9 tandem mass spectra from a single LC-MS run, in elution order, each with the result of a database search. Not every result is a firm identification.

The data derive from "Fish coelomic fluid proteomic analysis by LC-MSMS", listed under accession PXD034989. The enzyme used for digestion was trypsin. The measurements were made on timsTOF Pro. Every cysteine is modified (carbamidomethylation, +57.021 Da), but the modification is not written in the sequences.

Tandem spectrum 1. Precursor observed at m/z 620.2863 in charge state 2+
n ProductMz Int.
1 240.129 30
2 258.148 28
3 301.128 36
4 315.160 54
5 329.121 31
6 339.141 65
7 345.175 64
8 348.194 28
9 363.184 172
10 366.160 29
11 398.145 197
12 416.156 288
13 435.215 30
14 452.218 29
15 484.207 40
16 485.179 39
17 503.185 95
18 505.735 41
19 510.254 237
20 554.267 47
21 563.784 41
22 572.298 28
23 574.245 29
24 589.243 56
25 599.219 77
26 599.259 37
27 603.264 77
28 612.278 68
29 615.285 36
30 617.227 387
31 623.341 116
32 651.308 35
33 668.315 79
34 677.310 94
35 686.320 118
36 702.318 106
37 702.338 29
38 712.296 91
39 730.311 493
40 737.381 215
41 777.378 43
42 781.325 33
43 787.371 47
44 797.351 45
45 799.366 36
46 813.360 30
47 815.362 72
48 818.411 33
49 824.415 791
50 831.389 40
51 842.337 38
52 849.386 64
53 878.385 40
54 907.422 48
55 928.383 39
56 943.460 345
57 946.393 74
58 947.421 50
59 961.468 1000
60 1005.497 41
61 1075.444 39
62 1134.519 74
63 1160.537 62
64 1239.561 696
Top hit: DYHSNLFSEK
Estimated confidence: 0.99
Modifications: none
Bond coverage: 6 of 9
Observed mass: 1238.558 Da
Order not shown by the fragments: D1-Y2, S8-K10
Ions assigned: y2-H2O at 258.148, YH internal at 301.128, HSN internal at 339.141, y3-H2O at 345.175, y3 at 363.184, b3-H2O at 398.145, b3 at 416.156, b4-H2O at 485.179, b4 at 503.185, y4 at 510.254, b5-H2O at 599.219, b5 at 617.227, y5 at 623.341, a6 at 702.318, b6-H2O at 712.296, b6 at 730.311, y6 at 737.381, y7 at 824.415, y8-H2O at 943.460, b8-H2O at 946.393, y8 at 961.468, b9-H2O at 1075.444, prec at 1239.561

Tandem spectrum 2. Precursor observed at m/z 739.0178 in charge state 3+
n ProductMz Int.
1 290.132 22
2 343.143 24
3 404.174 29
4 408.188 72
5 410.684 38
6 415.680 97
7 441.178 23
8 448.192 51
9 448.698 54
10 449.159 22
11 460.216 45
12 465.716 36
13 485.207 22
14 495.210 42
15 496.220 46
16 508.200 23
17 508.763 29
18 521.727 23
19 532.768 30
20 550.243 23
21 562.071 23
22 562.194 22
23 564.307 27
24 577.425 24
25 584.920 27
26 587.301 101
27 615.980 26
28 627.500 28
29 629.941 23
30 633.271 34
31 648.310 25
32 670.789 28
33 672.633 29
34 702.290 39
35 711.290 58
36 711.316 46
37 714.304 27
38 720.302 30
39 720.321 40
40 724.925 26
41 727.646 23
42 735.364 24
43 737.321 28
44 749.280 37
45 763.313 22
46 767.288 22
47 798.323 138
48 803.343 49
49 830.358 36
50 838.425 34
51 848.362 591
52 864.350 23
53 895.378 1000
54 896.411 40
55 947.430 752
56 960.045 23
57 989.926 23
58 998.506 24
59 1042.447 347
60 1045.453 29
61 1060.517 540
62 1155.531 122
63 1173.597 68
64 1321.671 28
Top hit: HHQETSQVILFPSSESTCK
Estimated confidence: 0.99
Modifications: only the fixed ones
Bond coverage: 10 of 18
Observed mass: 2214.032 Da
Order not shown by the fragments: H1-T5, S14-S16, T17-K19
Ions assigned: y3 at 408.188, b7-H2O++ at 415.680, y8++ at 448.192, y8++ 13C at 448.698, y9++ at 521.727, b10++ at 587.301, b5 at 633.271, b6-H2O at 702.290, y6 at 711.290, b6 at 720.302, y7 at 798.323, b7 at 848.362, y8 at 895.378, b8 at 947.430, y9 at 1042.447, b9 at 1060.517, y10 at 1155.531, b10 at 1173.597

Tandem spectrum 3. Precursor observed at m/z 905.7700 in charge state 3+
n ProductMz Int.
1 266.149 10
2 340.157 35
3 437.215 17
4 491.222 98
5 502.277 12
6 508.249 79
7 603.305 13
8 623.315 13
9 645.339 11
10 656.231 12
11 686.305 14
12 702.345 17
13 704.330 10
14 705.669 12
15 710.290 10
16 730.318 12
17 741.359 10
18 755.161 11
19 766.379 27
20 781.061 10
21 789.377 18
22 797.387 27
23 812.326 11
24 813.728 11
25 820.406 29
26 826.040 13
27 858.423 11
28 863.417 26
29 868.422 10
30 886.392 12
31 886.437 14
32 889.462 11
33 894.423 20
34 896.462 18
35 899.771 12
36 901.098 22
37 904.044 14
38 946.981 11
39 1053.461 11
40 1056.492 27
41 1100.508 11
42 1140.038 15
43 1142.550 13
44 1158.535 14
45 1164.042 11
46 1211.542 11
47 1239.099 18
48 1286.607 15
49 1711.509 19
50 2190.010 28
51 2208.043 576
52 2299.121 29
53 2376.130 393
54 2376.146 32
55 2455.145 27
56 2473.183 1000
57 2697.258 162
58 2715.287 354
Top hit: AGNPPAPPQDGKIEWCTVGHAEQQK
Estimated confidence: 0.90
Modifications: only the fixed ones
Bond coverage: 8 of 24
Observed mass: 2714.288 Da
Order not shown by the fragments: A1-N3, Q9-T17, G19-H20, A21-K25
Ions assigned: PPA internal at 266.149, b4 at 340.157, b5 at 437.215, b6-NH3 at 491.222, b6 at 508.249, y5 at 603.305, PPQDGK internal at 623.315, b8 at 702.345, y7 at 797.387, y8 at 896.462, prec-H2O+++ at 899.771, y20++ at 1140.038, y19-H2O at 2190.010, y19 at 2208.043, y21 at 2376.146, y22-H2O at 2455.145, y22 at 2473.183, prec at 2715.287

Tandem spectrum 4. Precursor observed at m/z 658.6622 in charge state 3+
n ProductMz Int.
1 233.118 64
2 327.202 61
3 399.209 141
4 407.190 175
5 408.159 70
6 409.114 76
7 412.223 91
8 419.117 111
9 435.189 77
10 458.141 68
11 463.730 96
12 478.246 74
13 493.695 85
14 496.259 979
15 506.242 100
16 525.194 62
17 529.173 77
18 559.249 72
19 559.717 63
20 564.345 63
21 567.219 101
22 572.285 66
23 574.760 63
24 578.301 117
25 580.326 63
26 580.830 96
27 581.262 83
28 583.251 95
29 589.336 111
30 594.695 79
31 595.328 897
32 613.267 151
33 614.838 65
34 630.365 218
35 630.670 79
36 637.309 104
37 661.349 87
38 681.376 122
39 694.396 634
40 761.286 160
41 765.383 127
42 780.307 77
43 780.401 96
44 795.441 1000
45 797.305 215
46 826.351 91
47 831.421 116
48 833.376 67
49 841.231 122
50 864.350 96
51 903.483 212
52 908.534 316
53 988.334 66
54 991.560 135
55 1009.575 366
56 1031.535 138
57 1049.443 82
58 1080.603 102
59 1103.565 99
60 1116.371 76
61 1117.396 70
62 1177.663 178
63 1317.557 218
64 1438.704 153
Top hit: TTVDGYCPATLTVVPSHR
Estimated confidence: 0.99
Modifications: only the fixed ones
Bond coverage: 9 of 17
Observed mass: 1972.965 Da
Order not shown by the fragments: T1-C7, S16-R18
Ions assigned: y3 at 399.209, y4-H2O at 478.246, y4 at 496.259, y5-NH3 at 578.301, y11-H2O++ at 580.326, y11-NH3++ at 580.830, y11++ at 589.336, y5 at 595.328, y6 at 694.396, y7 at 795.441, b7 at 797.305, y8 at 908.534, y9-H2O at 991.560, y9 at 1009.575, y10 at 1080.603, y11 at 1177.663

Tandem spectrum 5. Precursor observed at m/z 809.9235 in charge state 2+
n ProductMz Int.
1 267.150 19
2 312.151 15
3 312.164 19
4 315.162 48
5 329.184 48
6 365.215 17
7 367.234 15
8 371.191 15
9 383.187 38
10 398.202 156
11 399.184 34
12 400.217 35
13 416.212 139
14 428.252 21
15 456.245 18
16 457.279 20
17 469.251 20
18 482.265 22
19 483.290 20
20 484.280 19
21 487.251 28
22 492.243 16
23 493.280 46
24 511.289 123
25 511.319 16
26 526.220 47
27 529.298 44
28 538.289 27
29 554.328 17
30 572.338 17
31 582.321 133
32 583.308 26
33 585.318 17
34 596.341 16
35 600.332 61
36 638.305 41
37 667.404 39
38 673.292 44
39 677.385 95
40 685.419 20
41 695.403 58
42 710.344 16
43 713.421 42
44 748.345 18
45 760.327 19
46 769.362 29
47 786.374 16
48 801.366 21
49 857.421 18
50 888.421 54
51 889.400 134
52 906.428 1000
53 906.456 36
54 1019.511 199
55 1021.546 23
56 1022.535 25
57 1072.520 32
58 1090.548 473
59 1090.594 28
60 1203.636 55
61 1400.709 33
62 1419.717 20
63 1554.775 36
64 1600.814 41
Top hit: TVNTIALPGNEQFSK
Estimated confidence: 0.90
Modifications: none
Bond coverage: 6 of 14
Observed mass: 1617.832 Da
Order not shown by the fragments: T1-N3, P8-N10, E11-K15
Ions assigned: b3 at 315.162, NTI internal at 329.184, b4-H2O at 398.202, b4-NH3 at 399.184, NTIA internal at 400.217, b4 at 416.212, y4-NH3 at 492.243, b5-H2O at 511.289, PGNEQ internal at 526.220, b5 at 529.298, a6 at 572.338, b6-H2O at 582.321, b6-NH3 at 583.308, b6 at 600.332, y5 at 638.305, PGNEQF internal at 673.292, a7 at 685.419, b7-H2O at 695.403, b7 at 713.421, y8-H2O at 888.421, y8-NH3 at 889.400, y8 at 906.428, y9 at 1019.511, y10 at 1090.548, y11 at 1203.636, y13-H2O at 1400.709

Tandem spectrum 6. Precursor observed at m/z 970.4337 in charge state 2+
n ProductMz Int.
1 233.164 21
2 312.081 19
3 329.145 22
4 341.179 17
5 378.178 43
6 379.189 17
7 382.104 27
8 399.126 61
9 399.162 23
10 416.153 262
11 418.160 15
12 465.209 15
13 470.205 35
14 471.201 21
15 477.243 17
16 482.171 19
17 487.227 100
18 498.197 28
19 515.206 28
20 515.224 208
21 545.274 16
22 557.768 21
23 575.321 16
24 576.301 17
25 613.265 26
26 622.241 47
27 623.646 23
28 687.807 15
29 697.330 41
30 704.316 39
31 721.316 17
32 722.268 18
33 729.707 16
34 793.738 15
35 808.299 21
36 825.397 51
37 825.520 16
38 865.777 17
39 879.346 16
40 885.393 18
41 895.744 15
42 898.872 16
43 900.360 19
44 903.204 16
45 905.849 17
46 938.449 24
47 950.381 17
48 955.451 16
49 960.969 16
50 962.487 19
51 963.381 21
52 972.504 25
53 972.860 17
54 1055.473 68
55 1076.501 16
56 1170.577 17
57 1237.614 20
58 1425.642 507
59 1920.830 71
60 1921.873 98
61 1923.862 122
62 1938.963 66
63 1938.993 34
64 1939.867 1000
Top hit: WNDVPCLTEQGYVCAK
Estimated confidence: 0.90
Modifications: only the fixed ones
Bond coverage: 7 of 15
Observed mass: 1938.853 Da
Order not shown by the fragments: W1-D3, P5-L7, T8-E9, G11-Y12, C14-K16
Ions assigned: NDV internal at 329.145, y3 at 378.178, b3-NH3 at 399.126, b3 at 416.153, y4 at 477.243, a4 at 487.227, b4-NH3 at 498.197, b4 at 515.224, y6 at 697.330, y12-H2O++ at 704.316, y7 at 825.397, b7 at 885.393, y9 at 1055.473, y12 at 1425.642, prec at 1939.867

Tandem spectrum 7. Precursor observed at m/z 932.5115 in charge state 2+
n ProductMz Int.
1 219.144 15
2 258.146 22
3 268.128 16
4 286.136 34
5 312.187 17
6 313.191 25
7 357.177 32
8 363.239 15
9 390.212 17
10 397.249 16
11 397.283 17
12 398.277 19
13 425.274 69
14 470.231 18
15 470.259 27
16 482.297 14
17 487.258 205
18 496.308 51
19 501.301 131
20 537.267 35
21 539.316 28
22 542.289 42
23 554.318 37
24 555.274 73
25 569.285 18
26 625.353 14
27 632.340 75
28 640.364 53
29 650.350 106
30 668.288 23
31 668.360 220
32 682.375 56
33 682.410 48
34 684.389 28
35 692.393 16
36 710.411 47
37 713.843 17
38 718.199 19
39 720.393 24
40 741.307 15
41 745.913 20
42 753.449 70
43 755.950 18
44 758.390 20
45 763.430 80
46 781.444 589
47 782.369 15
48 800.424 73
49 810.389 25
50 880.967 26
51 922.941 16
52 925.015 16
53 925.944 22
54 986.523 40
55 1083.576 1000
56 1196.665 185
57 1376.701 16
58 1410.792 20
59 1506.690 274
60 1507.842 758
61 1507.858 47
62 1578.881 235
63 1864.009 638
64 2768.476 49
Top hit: EGVAPTLLPSVEALPAGSR
Estimated confidence: 0.99
Modifications: none
Bond coverage: 10 of 18
Observed mass: 1863.008 Da
Order not shown by the fragments: E1-V3, S10-V11, E12-L14, A16-R19
Ions assigned: a3 at 258.146, b3-H2O at 268.128, b3 at 286.136, b4 at 357.177, y4 at 390.212, PTLL internal at 425.274, y5-NH3 at 470.231, y5 at 487.258, b6-H2O at 537.267, y11++ at 542.289, b6 at 555.274, a7 at 640.364, b7-H2O at 650.350, b7 at 668.360, y15-NH3++ at 745.913, a8 at 753.449, b8-H2O at 763.430, b8 at 781.444, y8 at 800.424, y10 at 986.523, y11 at 1083.576, y12 at 1196.665, y14 at 1410.792, y15 at 1507.842, y16 at 1578.881, prec at 1864.009

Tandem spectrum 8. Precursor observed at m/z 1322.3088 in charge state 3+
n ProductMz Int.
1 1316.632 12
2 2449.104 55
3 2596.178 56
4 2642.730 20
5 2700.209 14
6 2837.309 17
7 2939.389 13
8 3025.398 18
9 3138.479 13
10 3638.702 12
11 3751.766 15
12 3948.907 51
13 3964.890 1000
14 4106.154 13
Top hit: NVILSANDLSTQIFPDGSSVTFECVIGHMPVDSTASR
Estimated confidence: 0.60
Observed mass: 3963.905 Da
Ions assigned: prec-NH3+++ at 1316.632, y23 at 2449.104, y26 at 2837.309, y28 at 3025.398, y29 at 3138.479, y34 at 3638.702, y35 at 3751.766, prec at 3964.890

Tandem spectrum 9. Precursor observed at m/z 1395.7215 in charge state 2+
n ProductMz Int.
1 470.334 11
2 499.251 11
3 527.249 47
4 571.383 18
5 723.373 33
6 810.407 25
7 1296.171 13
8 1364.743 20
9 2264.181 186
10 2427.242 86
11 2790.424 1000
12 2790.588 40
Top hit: ISYYPVSPNYEILM[Oxidation]FATDVTPIIK
Estimated confidence: 0.90
Modifications: oxidation on M14
Bond coverage: 7 of 23
Observed mass: 2789.428 Da
Order not shown by the fragments: I1-Y3, P5-V6, P8-I12, L13-V19, P21-K24
Ions assigned: y4 at 470.334, a4 at 499.251, b4 at 527.249, y5 at 571.383, b6 at 723.373, b7 at 810.407, y12 at 1364.743, y20 at 2264.181, y21 at 2427.242, prec at 2790.424